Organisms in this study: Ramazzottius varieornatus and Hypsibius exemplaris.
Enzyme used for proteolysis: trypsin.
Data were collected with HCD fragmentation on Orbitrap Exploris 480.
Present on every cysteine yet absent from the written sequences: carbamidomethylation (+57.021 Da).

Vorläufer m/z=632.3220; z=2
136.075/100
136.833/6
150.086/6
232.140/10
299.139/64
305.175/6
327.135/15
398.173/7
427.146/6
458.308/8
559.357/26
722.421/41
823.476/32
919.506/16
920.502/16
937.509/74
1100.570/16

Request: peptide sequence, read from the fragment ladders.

In neutral form, the 2+ precursor at m/z 632.3220 has a mass of 1262.629 Da.

y series (read from the C-terminus; start 19.018, water plus a proton):
y2 232.140: +213.122 = a mass that would fit G + R, or N + V
y4 458.308: +226.168 = a mass that would fit L/I + L/I
y5 559.357: +101.049 = T
y6 722.421: +163.064 = Y
y7 823.476: +101.055 = T
y8 937.509: +114.033 = N
y9 1100.570: +163.061 = Y
From the last y ion to the whole peptide (MH+): 163.07 = Y

What the steps support is YYNTYT<gap 226.168><gap 213.122>; they leave the rest open.

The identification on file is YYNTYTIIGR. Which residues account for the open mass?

Gap 226.168 -> II (226.168)
Gap 213.122 -> GR (213.123)
The peptide's calculated mass is 1262.630 Da.

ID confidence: almost certain
Ion assignments: 136.075 = immonium Y, 232.140 = y2, 299.139 = a2, 327.135 = b2, 458.308 = y4, 559.357 = y5, 722.421 = y6, 823.476 = y7, 919.506 = y8-H2O, 920.502 = y8-H2O 13C, 937.509 = y8, 1100.570 = y9